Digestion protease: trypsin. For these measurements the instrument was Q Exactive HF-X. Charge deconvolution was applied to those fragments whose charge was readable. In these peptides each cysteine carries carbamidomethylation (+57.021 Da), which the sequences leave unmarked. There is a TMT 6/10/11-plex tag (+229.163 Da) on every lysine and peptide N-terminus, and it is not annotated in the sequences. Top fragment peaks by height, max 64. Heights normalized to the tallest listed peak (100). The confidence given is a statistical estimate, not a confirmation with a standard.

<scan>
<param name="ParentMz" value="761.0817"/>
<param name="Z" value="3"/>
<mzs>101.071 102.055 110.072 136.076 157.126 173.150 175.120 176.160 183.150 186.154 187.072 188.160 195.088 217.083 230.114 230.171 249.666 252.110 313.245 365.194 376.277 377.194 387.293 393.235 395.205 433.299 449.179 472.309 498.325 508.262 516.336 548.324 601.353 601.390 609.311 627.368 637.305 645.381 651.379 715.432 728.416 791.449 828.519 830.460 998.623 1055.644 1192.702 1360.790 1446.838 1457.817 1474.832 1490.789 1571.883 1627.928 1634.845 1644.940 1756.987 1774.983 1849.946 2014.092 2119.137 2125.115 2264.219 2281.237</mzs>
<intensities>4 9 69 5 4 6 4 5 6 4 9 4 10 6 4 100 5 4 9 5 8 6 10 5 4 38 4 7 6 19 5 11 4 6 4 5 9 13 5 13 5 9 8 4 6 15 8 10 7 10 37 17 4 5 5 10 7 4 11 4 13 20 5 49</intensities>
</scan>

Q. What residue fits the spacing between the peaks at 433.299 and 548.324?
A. The two peaks differ by 115.025; this matches asparagine (N) with deamidation, residue mass 115.027.

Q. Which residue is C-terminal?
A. Lysine (K)

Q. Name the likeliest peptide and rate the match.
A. YDEPLGKNDGSVN[Deamidated]GK [very strong, 99%]

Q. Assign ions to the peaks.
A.
ion	m/z
tag ion	230.171
p	2281.237
y2	433.299
b2	508.262
b9	1490.789
y3	548.324
y12	1644.940
immonium E	102.055
b3	637.305
y6	791.449
y1	376.277
b11	1634.845
immonium Y	136.076
b1	393.235
a3	609.311